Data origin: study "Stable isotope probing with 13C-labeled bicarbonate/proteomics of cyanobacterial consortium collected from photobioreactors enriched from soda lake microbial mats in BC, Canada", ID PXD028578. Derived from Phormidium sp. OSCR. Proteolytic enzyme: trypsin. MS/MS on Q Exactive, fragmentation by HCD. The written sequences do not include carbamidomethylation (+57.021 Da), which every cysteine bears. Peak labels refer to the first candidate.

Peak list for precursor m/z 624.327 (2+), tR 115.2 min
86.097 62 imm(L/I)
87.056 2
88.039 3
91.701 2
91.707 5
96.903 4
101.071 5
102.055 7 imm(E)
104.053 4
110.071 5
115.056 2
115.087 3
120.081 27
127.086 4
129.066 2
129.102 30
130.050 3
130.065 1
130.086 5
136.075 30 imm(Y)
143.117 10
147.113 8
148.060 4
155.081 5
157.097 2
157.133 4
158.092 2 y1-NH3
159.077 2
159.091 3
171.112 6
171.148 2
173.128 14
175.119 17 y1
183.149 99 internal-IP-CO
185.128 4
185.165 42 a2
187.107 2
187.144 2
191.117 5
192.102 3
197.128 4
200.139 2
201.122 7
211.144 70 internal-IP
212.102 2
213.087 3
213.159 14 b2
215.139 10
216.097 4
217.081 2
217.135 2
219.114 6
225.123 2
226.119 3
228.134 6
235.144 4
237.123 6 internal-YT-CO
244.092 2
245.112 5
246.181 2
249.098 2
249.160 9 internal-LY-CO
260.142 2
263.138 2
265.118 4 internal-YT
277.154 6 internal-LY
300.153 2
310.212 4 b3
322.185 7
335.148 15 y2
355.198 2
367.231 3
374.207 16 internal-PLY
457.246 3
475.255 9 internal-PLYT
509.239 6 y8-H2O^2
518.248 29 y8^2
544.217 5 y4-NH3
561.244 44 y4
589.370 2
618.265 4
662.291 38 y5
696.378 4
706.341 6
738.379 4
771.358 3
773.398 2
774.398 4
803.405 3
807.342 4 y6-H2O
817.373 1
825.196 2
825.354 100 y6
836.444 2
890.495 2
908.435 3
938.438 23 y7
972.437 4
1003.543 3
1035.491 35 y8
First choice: VIPLYTPECR (prob. 99%)
PTMs: only the fixed ones; Formula: C56H90N14O16S; Calculated monoisotopic mass: 1246.6380 Da; Observed mass: 1246.639 Da; Order not fixed by the main ion series: V1-I2, P7-E8